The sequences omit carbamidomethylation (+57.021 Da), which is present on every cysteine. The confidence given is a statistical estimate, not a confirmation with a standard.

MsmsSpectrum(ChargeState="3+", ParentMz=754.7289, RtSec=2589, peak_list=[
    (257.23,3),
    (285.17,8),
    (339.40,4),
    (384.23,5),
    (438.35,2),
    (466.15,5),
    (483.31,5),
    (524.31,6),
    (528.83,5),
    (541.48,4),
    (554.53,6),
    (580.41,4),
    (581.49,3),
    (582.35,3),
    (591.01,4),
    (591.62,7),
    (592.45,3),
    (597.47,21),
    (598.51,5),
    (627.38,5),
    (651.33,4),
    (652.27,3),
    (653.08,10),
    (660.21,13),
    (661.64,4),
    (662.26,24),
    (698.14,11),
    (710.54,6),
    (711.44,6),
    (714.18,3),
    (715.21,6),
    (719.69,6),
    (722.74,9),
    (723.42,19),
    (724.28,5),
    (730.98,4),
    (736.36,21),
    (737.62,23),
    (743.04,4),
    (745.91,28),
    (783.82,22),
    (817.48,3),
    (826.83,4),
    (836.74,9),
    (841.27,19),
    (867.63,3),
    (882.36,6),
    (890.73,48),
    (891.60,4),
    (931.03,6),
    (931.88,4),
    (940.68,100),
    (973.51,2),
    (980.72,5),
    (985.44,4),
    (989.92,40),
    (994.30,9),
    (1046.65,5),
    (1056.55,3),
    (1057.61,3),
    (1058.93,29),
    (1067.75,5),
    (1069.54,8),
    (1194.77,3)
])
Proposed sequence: GNIVVVDKDEHPRPDTTLEK
Confidence: near certain, 99%
Alternative assignments: -
Error: -0.1 ppm
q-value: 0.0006
Taxon: Thermaerobacillus caldiproteolyticus
Observed mass: 2261.165 Da
Order not shown by the fragments: G1-N2, P12-D15, T16-L18
Fragment annotation: 1056.55 y9 | 597.47 y10²⁺ | 662.26 y11²⁺ | 719.69 y12²⁺ | 783.82 y13²⁺ | 841.27 y14²⁺ | 890.73 y15²⁺ | 989.92 y17²⁺ | 660.21 y17³⁺ | 698.14 y18³⁺ | 285.17 b3 | 384.23 b4 | 483.31 b5 | 940.68 b9 | 1069.54 b10 | 836.74 b15²⁺ | 994.30 b18²⁺ | 1058.93 b19²⁺ | 257.23 a3

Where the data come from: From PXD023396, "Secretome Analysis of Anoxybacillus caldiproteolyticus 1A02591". The material is from Thermaerobacillus caldiproteolyticus. Recorded for this sample: strain: 1A02591; material: culture supernatant (secretome); medium: casein medium (0.3% casein, 0.2% yeast extract, artificial seawater, pH 7.5); time: 12 h growth at 55°C; extract: TCA/acetone precipitated proteins, trypsin digest; genome: JAEILW000000000. Cleavage enzyme: trypsin. Which instrument and fragmentation? LTQ Orbitrap Elite and CID. Expect fragment mass errors of up to 0.5 m/z.